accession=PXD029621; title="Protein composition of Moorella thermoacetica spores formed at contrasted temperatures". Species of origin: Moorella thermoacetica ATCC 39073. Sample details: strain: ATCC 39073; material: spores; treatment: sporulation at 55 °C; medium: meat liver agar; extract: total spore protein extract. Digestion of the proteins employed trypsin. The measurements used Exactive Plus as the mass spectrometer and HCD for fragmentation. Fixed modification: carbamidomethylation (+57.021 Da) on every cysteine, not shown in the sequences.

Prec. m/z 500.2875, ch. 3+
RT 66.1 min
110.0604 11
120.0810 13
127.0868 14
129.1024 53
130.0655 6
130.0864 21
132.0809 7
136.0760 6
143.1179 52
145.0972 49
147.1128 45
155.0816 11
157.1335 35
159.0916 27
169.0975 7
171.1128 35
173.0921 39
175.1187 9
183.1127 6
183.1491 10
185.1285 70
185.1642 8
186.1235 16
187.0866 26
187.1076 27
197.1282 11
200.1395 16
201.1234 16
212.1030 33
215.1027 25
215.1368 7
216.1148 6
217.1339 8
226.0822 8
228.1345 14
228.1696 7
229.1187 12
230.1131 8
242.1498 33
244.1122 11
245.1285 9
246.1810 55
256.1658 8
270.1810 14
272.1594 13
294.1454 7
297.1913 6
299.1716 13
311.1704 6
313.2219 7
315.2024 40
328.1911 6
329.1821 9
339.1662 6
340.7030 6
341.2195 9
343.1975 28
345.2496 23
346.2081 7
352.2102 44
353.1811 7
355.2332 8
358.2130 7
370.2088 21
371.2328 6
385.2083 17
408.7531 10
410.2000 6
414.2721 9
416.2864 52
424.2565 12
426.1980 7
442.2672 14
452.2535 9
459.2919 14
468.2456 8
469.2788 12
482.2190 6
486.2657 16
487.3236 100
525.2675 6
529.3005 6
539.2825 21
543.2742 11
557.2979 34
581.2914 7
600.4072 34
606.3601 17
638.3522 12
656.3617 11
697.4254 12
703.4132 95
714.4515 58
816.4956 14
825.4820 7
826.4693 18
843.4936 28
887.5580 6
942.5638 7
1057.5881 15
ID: ATGIVDVENLAAVVK
Confidence: 99%
PTMs: none
Chemical formula: C66H115N17O22
Calculated monoisotopic mass: 1497.8403 Da
Error: +0.3 ppm
Share of listed intensity explained: 53%
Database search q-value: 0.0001
Measured neutral mass: 1497.841 Da
Residues the ladder does not order: A1-T2
Explained peaks:
129.1024	y_1-18
130.0864	y_1-17
145.0972	a_2
147.1128	y_1
155.0816	b_2-18
173.0921	b_2
212.1030	b_3-18
228.1696	y_2-18
230.1131	b_3
242.1498	internal AAV
246.1810	y_2
256.1658	internal LAA
270.1810	internal GIV
272.1594	internal TGI
299.1716	internal NLA
315.2024	a_4
341.2195	internal AAVV
343.1975	b_4
345.2496	y_3
355.2332	internal LAAV
370.2088	internal NLAA
385.2083	internal GIVD
414.2721	a_5
416.2864	y_4
424.2565	b_5-18
442.2672	b_5
487.3236	y_5
529.3005	y_10^2+
539.2825	b_6-18
557.2979	b_6
600.4072	y_6
638.3522	b_7-18
656.3617	b_7
697.4254	y_7-17
714.4515	y_7
825.4820	y_8-18
826.4693	y_8-17
843.4936	y_8
942.5638	y_9
1057.5881	y_10
Likely interfering peptide: LALPFLQAK (2+, m/z 500.81): b_2 185.1285, y_3 346.2081, y_4 459.2919, y_5 606.3601, y_6 703.4132, y_7 816.4956